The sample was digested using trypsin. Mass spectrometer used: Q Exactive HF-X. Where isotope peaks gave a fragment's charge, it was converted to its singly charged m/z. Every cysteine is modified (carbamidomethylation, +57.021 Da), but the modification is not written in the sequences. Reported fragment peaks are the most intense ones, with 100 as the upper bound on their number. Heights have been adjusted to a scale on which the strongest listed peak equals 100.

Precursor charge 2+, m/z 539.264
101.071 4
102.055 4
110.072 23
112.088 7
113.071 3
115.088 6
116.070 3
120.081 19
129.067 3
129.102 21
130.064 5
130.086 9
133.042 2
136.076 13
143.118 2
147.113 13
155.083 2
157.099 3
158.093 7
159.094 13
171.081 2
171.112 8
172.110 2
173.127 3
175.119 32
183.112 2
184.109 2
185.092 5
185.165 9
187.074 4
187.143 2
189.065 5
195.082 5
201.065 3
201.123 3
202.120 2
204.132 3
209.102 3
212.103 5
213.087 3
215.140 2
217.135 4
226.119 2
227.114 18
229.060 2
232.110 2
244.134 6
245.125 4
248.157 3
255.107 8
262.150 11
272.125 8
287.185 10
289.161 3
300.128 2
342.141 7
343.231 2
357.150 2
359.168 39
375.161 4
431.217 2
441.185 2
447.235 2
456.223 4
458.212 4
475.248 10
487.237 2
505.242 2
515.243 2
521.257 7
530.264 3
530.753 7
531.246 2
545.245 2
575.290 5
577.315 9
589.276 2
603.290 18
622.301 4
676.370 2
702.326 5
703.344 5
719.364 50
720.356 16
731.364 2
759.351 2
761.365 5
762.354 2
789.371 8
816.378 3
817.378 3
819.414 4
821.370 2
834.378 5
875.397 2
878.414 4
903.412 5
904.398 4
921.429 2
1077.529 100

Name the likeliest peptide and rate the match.
SRDPFWNR (high, 99%)

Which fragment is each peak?
112.088: immonium R-NH3
120.081: immonium F
158.093: y1-NH3
159.094: immonium W
175.119: y1
227.114: b2-NH3
289.161: y2
342.141: b3-NH3
359.168: b3
456.223: b4
458.212: y3-NH3
487.237: y7-NH3++
530.264: precursor-H2O++
530.753: precursor-NH3++
603.290: b5
719.364: y5
789.371: b6
816.378: y6-H2O
903.412: b7
1077.529: precursor

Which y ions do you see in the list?
y1, y2 and y5.

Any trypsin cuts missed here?
1, located after R2.

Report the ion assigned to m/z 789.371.
m/z 789.371 is assigned as b6, that is, the first 6 residues (SRDPFW), charge 1+.

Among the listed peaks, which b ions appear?
b3, b4, b5, b6 and b7.